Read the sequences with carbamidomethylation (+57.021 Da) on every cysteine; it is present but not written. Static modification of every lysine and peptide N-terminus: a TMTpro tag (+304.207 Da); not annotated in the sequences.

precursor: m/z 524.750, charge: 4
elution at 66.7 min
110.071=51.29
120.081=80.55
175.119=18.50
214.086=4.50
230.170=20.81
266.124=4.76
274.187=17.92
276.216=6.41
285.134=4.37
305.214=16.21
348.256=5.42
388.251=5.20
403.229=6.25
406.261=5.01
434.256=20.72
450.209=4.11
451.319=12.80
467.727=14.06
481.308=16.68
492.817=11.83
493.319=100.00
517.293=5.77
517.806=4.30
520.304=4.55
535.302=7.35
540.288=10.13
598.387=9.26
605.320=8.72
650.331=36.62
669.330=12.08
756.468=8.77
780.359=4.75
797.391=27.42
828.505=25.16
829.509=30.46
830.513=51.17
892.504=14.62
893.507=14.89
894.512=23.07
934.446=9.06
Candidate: ETDFM[+15.9949]AFHQEHEVR
Certainty: 0.99
Alternative assignments: none close
Mods: oxidation on M5
Formula: C85[13C]7H135N23[15N]2O29S
Assignments: {"120.08": "imm. F", "110.07": "imm. H", "650.33": "b3+", "797.39": "b4+", "434.26": "b1+", "175.12": "y1+", "274.19": "y2+", "305.21": "cleaved tag", "467.73": "y7++", "669.33": "y5+", "540.29": "y4+", "934.45": "y7+", "535.30": "b2+", "403.23": "y3+", "517.29": "b2-H2O+", "406.26": "a1+", "266.12": "int(HQ)", "780.36": "y6-NH3+", "285.13": "int(FH)"}

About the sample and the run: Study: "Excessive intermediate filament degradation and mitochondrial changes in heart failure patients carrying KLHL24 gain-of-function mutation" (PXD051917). Material from Homo sapiens was analysed. Enzymatic digestion was performed using trypsin. Spectra were recorded on Orbitrap Exploris 480 using HCD fragmentation.